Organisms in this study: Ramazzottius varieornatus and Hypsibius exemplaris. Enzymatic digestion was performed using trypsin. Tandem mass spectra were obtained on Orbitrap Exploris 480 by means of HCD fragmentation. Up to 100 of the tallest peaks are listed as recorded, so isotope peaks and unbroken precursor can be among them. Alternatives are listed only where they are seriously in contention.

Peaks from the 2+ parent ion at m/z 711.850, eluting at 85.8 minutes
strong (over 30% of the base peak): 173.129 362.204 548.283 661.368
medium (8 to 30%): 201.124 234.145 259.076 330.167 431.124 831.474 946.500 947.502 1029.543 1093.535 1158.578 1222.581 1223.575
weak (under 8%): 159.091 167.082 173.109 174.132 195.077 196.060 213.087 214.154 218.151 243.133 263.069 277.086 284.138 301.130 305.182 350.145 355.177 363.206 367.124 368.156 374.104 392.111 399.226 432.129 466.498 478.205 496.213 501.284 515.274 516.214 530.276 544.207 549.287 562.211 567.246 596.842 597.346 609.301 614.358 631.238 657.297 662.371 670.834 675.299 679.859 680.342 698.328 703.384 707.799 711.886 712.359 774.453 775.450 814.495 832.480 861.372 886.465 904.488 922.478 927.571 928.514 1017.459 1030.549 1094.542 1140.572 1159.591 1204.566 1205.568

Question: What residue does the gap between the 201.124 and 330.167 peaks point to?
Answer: gap=129.043; residue=glutamate (E); residue mass=129.043

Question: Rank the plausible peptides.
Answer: SIEM(ox)DGLLWGASK
Est. probability: 0.99

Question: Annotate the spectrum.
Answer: [(173.129, "a2"), (548.283, "y5"), (362.204, "y4"), (661.368, "y6"), (946.500, "y9"), (201.124, "b2"), (831.474, "y8"), (1222.581, "y11"), (1093.535, "y10"), (234.145, "y2"), (1158.578, "y11-CH4SO"), (259.076, "internal EM(ox)-H2O"), (1029.543, "y10-CH4SO"), (330.167, "b3"), (1223.575, "y11+i"), (947.502, "y9+i"), (549.287, "y5+i"), (374.104, "internal EM(ox)D-H2O"), (1094.542, "y10+i"), (277.086, "internal EM(ox)"), (662.371, "y6+i"), (774.453, "y7"), (1204.566, "y11-H2O"), (832.480, "y8+i"), (305.182, "y3"), (363.206, "y4+i"), (1030.549, "y10-CH4SO+i"), (174.132, "a2+i"), (392.111, "internal EM(ox)D"), (1205.568, "y11-H2O+i"), (263.069, "internal M(ox)D"), (631.238, "b6-H2O"), (530.276, "y5-H2O"), (243.133, "internal IE"), (399.226, "internal DGLL"), (775.450, "y7+i"), (159.091, "immonium W")]

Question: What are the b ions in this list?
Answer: b2 and b3.

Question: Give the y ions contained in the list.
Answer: y2, y3, y4, y5, y6, y7, y8, y9, y10 and y11.

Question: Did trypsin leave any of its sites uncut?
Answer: Count: 0.

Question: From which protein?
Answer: Translation elongation factor EF1B beta/delta subunit guanine nucleotide exchange domain-containing protein (RvY_12384-1, A0A1D1VNJ5, Ramazzottius varieornatus), residues 175 to 187.